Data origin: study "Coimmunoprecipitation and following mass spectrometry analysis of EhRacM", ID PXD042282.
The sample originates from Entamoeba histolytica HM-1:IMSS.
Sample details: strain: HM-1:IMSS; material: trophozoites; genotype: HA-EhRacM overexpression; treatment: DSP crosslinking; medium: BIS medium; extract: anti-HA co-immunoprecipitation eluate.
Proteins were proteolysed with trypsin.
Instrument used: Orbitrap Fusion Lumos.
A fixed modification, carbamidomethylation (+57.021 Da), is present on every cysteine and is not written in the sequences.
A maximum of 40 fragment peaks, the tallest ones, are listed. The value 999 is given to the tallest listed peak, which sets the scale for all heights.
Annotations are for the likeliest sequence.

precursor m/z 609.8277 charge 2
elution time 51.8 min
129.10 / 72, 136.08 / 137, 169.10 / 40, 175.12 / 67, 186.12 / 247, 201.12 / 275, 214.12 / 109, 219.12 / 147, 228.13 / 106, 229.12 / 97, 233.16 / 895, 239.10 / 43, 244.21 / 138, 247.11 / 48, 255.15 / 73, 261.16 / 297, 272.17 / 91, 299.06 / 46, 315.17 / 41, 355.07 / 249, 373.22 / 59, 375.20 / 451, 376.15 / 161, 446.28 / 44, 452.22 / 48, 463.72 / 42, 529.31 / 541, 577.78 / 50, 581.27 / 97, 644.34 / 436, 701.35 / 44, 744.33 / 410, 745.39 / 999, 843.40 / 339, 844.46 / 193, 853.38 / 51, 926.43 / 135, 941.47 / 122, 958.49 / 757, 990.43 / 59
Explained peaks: 175.12 = y1, 186.12 = int(NV-CO), 201.12 = int(VT), 214.12 = int(NV), 228.13 = int(IN), 233.16 = a2, 255.15 = y2-NH3, 261.16 = b2, 272.17 = y2, 315.17 = int(NVT), 373.22 = y3, 375.20 = b3, 529.31 = y5, 644.34 = y6, 745.39 = y7, 941.47 = y9-NH3, 958.49 = y9
Best match: FINVTN(deam)GVTPR
Match probability: 99%
Alternatives: none
Theoretical neutral mass: 1217.6404 Da | Share of listed intensity explained: 67% | Backbone bonds with an ion: 8 of 10 | Order taken from the database: F1-I2, G7-V8